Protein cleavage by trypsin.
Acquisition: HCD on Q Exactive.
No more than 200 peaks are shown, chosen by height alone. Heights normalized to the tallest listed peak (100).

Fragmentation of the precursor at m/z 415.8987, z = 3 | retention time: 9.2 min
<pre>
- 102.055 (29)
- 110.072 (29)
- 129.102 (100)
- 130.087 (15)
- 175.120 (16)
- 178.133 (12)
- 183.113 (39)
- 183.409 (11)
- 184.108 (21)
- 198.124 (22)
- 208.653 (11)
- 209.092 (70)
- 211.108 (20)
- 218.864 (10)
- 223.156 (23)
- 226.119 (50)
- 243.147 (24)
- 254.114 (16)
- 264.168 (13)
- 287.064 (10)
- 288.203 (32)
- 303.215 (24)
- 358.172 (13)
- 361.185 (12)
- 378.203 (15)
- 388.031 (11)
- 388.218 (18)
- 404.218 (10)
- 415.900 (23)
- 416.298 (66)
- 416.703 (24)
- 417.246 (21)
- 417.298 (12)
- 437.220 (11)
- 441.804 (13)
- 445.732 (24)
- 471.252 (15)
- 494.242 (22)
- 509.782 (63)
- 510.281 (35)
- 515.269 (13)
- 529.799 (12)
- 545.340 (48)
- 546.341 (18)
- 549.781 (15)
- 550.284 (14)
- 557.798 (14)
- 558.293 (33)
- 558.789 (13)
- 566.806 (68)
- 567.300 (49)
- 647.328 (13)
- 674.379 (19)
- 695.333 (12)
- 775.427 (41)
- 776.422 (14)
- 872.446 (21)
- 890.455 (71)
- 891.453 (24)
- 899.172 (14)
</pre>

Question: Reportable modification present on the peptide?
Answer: No modification to report.

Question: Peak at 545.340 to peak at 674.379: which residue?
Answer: The spacing of 129.039 matches glutamate (E), whose residue mass is 129.043.

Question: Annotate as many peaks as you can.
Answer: y1-H2O = 129.102, y7 = 890.455, y9++ = 566.806, y8++ = 509.782, y4 = 545.340, y6 = 775.427, y8++ 13C = 510.281, y9-NH3++ = 558.293, imm(E) = 102.055, y7 13C = 891.453, y2 = 303.215, internal NK = 243.147, y7++ = 445.732, prec+++ = 415.900, y7-H2O = 872.446, b2-NH3 = 211.108, y5 = 674.379, y6++ = 388.218, y4 13C = 546.341, y9+++ = 378.203, b4 = 471.252, y1-NH3 = 130.087, y9-H2O++ = 557.798, y4-H2O++ = 264.168, internal NKD = 358.172, y7-NH3++ = 437.220, y3++ = 208.653

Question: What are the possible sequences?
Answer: LNKDTEEIRK (99%)